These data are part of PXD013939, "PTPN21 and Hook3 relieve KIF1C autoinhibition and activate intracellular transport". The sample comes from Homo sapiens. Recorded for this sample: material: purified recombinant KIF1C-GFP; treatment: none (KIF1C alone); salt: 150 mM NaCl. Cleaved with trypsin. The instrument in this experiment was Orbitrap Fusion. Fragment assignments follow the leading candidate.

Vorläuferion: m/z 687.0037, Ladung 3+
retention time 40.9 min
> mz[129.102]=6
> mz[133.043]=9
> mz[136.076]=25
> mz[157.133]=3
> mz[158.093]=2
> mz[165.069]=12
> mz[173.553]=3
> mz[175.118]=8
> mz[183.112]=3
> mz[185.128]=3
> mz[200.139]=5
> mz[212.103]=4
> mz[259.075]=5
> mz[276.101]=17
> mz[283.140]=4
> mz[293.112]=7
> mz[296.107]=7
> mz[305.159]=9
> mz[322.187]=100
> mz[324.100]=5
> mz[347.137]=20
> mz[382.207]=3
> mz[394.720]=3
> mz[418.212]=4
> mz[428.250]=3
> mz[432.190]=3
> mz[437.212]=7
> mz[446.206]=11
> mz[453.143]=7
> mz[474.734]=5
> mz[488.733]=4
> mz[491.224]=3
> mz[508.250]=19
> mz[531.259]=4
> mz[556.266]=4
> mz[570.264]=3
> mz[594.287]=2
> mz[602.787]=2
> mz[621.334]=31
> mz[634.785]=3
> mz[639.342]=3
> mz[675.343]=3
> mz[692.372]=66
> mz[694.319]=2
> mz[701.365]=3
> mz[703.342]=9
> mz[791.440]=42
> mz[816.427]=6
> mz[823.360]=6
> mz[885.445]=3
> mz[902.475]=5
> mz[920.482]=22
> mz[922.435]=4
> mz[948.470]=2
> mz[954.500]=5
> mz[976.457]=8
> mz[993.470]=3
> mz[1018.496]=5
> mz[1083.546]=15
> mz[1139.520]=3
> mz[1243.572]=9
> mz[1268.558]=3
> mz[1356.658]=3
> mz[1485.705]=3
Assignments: 175.118 -> y1 +R, 322.187 -> y2 +F, 437.212 -> y3 +D, 508.250 -> y4 +A, 621.334 -> y5 +L, 692.372 -> y6 +A, 791.440 -> y7 +V, 920.482 -> y8 +E, 1083.546 -> y9 +Y, 1243.572 -> y10 +C[+57.0215], 1356.658 -> y11 +I, 1485.705 -> y12 +E, 276.101 -> b2 +M[+15.9949]Q, 347.137 -> b3 +A, 446.206 -> b4 +V, 703.342 -> b6 +KE, 816.427 -> b7 +I, 976.457 -> b8 +C[+57.0215], 488.733 -> b8^2, 1139.520 -> b9 +Y, 570.264 -> b9^2, 1268.558 -> b10 +E, 634.785 -> b10^2, 158.093 -> y1-NH3, 305.159 -> y2-NH3, 491.224 -> y4-NH3, 675.343 -> y6-NH3, 902.475 -> y8-H2O, 212.103 -> b2-CH4SO, 259.075 -> b2-NH3, 283.140 -> b3-CH4SO, 382.207 -> b4-CH4SO, 639.342 -> b6-CH4SO, 418.212 -> a4, 157.133 -> int. AL-CO, 185.128 -> int. AL, 293.112 -> int. YE, 296.107 -> int. C[+57.0215]Y-CO, 324.100 -> int. C[+57.0215]Y, 428.250 -> int. AVKE, 453.143 -> int. C[+57.0215]YE, 531.259 -> int. KEIC[+57.0215], 133.043 -> imm C(cam), 136.076 -> imm Y
Proposed peptide: M[+15.9949]QAVKEIC[+57.0215]YEVALADFR
Estimated confidence: near certain, 99%
Theoretical neutral mass: 2057.9914 Da
Explained intensity: 87%
Backbone bonds with an ion: 15 of 16
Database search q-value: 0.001
Protein: Kinesin-like protein KIF1C (KIF1C, O43896)
Protein positions: 749-765
Order not shown by the fragments: M1-Q2